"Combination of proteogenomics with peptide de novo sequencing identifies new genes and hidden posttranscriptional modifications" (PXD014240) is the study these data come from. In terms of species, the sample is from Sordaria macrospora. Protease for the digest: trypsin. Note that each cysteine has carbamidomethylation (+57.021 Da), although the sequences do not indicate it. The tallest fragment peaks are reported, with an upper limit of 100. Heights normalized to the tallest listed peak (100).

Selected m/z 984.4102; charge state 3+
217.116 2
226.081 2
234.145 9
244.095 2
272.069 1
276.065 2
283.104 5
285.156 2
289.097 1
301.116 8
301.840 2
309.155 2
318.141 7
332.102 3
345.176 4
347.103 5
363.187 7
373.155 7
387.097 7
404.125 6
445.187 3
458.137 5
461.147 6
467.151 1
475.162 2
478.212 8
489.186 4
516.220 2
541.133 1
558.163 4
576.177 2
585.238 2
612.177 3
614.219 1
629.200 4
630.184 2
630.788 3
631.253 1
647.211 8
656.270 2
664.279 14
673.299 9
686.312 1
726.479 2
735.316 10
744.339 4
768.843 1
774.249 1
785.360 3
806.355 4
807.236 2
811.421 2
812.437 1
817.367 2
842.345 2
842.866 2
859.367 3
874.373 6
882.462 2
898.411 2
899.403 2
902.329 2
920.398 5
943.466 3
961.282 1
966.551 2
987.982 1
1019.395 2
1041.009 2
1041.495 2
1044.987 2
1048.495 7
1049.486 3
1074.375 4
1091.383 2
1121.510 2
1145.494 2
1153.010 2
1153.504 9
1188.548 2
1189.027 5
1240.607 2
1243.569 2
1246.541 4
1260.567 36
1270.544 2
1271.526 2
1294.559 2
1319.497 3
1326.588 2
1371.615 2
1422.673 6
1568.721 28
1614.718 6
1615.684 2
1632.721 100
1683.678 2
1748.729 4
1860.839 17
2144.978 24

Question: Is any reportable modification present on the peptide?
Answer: Yes. On the peptide: oxidation on M14.

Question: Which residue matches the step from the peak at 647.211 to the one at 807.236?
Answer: The two peaks differ by 160.025; this matches cysteine (C) with carbamidomethylation, residue mass 160.031.

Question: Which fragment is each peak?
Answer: 217.116 is y2-NH3, 234.145 is y2, 244.095 is DQ internal, 276.065 is CD internal, 283.104 is b3-H2O, 285.156 is GNL internal, 289.097 is QC internal, 301.116 is b3, 332.102 is CGN internal, 345.176 is y3-H2O, 347.103 is CDA internal, 363.187 is y3, 373.155 is PM(+15.99)Q internal, 404.125 is DQC internal, 445.187 is CGNL internal, 461.147 is b4, 475.162 is QCDA internal, 478.212 is y4, 558.163 is b5-H2O, 576.177 is b5, 585.238 is PM(+15.99)QPD internal, 629.200 is b6-H2O, 630.184 is b6-NH3, 630.788 is y12++, 647.211 is b6, 664.279 is y6, 686.312 is y13-NH3++, 735.316 is y7, 806.355 is y8, 807.236 is b7, 874.373 is y16++, 920.398 is y9, 961.282 is b9-NH3, 1048.495 is y10, 1074.375 is b10-NH3, 1091.383 is b10, 1145.494 is y11-H2O, 1153.010 is y21++, 1260.567 is y12, 1319.497 is b12, 1371.615 is y13-NH3, 1568.721 is y15-CH4SO, 1614.718 is y15-H2O, 1615.684 is y15-NH3, 1632.721 is y15, 1860.839 is y17, 2144.978 is y20

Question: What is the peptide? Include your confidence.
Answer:
1. GDQCDACGNLLDPM(+15.99)QPDKNAAGEDESK: 99%

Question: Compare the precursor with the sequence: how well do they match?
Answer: Referenced to the computed m/z of 984.4078, the error is +2.5 ppm.

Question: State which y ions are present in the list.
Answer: y2, y3, y4, y6, y7, y8, y9, y10, y12, y15, y16, y17, y20 and y21.